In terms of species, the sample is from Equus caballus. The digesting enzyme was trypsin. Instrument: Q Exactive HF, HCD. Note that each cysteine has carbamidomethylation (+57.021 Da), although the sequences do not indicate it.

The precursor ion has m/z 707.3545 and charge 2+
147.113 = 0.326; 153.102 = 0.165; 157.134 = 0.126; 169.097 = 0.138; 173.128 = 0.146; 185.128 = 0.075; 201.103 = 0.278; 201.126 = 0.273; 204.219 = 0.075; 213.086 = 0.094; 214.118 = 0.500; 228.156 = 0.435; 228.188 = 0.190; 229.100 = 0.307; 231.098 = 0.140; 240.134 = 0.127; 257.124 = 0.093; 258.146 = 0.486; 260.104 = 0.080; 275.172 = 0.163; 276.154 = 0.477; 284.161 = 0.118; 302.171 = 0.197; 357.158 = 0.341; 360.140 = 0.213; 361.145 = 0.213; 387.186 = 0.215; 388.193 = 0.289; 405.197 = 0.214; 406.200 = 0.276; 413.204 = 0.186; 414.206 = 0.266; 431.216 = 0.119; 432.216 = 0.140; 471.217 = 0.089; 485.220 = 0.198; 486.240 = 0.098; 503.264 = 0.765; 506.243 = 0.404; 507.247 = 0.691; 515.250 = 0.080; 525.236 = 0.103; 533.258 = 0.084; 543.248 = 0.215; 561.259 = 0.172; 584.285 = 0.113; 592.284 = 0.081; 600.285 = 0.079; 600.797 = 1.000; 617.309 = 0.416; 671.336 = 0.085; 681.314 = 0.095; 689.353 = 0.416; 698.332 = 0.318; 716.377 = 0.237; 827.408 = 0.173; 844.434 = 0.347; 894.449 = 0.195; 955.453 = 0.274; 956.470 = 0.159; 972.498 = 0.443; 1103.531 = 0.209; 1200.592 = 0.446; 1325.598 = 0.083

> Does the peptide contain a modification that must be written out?
No reportable modification.

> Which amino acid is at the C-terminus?
K = lysine.

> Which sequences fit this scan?
VNPMQQVNPMQK (confidence 99%)

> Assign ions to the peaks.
[(147.113, "y1"), (275.172, "y2"), (503.264, "y4"), (617.309, "y5"), (716.377, "y6"), (844.434, "y7"), (972.498, "y8"), (1103.531, "y9"), (1200.592, "y10"), (600.797, "y10++"), (214.118, "b2"), (698.332, "b6"), (258.146, "y2-NH3"), (486.240, "y4-NH3"), (600.285, "y5-NH3"), (827.408, "y7-NH3"), (414.206, "y7-NH3++"), (592.284, "y10-NH3++"), (229.100, "internal-PM"), (257.124, "internal-QQ"), (260.104, "internal-MQ"), (357.158, "internal-PMQ"), (485.220, "internal-PMQQ"), (584.285, "internal-PMQQV")]